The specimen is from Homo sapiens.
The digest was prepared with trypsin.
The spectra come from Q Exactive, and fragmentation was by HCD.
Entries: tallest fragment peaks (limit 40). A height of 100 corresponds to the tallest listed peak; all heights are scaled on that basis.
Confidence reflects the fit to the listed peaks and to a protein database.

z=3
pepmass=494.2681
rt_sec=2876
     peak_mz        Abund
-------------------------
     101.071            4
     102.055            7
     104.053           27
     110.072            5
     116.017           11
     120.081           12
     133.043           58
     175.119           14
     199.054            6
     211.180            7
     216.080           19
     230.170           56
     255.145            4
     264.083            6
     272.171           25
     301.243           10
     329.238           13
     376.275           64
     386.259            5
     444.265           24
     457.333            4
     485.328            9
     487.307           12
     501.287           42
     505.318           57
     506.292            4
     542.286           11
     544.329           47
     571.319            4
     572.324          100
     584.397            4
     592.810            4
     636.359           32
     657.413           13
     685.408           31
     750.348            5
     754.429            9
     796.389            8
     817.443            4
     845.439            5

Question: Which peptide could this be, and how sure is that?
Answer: [TMT6plex]-VDGALC[Carbamidomethyl]MEK[TMT6plex]
Probability: 99%

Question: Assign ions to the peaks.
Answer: b4 (572.324) | y1 (376.275) | immonium C(cam) (133.043) | y2 (505.318) | intact tag (230.170) | a4 (544.329) | b3 (501.287) | y3 (636.359) | b5 (685.408) | immonium M (104.053) | b2 (444.265) | b1 (329.238) | a5 (657.413) | y2-18 (487.307) | a1 (301.243) | y4 (796.389) | immonium E (102.055) | b6 (845.439) | a6 (817.443)

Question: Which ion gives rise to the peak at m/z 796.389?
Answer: For m/z 796.389, the assignment is y4: the last 4 residues (CMEK), charge 1+.

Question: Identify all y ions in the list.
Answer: y1, y2, y3 and y4.